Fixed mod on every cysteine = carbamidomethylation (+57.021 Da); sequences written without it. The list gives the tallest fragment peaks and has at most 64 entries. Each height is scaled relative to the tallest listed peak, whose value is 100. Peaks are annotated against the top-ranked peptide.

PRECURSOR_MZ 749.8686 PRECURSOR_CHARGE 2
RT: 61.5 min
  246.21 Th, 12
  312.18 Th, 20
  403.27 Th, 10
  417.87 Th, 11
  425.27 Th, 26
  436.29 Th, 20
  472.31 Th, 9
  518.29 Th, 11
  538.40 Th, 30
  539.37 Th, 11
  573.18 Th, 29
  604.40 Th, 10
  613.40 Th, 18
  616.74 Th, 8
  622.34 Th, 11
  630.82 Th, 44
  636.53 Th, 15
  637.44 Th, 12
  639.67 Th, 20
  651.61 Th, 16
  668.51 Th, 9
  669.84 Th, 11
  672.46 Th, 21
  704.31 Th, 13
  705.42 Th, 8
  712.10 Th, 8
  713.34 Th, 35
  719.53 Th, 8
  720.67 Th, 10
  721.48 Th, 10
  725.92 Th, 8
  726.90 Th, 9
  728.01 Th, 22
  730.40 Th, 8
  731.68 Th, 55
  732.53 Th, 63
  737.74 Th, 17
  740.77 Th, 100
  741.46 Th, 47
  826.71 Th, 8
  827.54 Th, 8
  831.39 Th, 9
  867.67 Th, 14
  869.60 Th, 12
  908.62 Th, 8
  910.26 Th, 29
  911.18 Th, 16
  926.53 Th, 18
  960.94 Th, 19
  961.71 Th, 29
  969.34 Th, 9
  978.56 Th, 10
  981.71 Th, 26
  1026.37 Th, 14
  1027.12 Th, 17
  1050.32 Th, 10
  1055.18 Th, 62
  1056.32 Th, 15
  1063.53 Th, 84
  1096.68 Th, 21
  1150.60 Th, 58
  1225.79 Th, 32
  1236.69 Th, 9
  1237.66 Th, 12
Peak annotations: 312.18 is y2+ +HR | 425.27 is y3+ +I | 538.40 is y4+ +I | 651.61 is y5+ +I | 867.67 is y7+ +DT | 981.71 is y8+ +N | 1096.68 is y9+ +D | 1225.79 is y10+ +E | 613.40 is y10++ | 403.27 is b3+ +CIE | 518.29 is b4+ +D | 730.40 is b6-NH3+ | 831.39 is b7-NH3+ | 246.21 is a2+ | 604.40 is a5+ or y10-H2O++ | 740.77 is p-H2O++ | 539.37 is y4+ iso1
Hits:
  CIEDNDTIIIHR - 0.99
Modifications: only the fixed ones; Share of listed intensity explained: 28%; Backbone bonds with an ion: 8 of 11; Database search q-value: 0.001; Precursor neutral mass: 1497.723 Da; Order not shown by the fragments: C1-I2, D6-T7, H11-R12

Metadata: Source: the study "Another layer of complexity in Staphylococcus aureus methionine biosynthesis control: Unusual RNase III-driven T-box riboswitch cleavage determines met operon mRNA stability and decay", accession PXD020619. The sample was taken from Staphylococcus aureus subsp. aureus str. Newman. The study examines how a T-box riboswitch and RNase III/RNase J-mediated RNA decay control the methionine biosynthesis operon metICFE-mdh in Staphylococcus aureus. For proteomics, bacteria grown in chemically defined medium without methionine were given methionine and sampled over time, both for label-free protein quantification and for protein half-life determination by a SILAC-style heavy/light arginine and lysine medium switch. Proteolytic enzyme: trypsin. The method of fragmentation was CID. Fragments were measured at unit resolution, so match them within 0.5 m/z.